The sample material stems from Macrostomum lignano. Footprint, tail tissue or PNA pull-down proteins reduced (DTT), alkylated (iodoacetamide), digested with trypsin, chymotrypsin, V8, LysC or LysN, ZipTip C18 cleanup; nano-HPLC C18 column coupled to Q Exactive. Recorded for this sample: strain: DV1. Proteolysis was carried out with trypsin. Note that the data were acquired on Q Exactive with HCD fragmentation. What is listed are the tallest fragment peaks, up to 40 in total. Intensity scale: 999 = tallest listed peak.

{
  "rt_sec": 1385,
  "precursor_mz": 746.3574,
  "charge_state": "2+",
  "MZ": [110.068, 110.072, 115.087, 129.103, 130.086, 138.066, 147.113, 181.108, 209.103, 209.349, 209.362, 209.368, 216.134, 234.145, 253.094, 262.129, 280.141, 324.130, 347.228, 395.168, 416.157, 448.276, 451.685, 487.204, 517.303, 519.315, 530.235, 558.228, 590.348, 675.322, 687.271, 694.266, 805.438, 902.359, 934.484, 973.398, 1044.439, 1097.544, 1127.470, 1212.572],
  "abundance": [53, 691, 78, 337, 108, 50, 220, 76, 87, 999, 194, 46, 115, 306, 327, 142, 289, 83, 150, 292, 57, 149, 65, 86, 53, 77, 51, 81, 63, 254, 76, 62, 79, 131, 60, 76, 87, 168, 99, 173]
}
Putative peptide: AAHDYESQAATLSK
Confidence: confident, 99%
Mods: none; Formula: C63H98N18O24; Monoisotopic mass: 1490.7001 Da; Precursor error: +0.1 ppm; Intensity explained: 78%; Precursor neutral mass: 1490.700 Da
Interpreted peaks:
imm(H): 110.072
a2: 115.087
y1-H2O: 129.103
y1-NH3: 130.086
y1: 147.113
int. AH-CO: 181.108
int. AH: 209.103
y2-H2O: 216.134
y2: 234.145
int. HD: 253.094
b3-H2O: 262.129
b3: 280.141
int. AHD: 324.130
y3: 347.228
b4: 395.168
int. HDY: 416.157
y4: 448.276
b8++: 451.685
b9++: 487.204
y5: 519.315
a5: 530.235
b5: 558.228
y6: 590.348
y12++: 675.322
b6: 687.271
y8: 805.438
b8: 902.359
y9: 934.484
b9: 973.398
b10: 1044.439
y10: 1097.544
b11-H2O: 1127.470
y11: 1212.572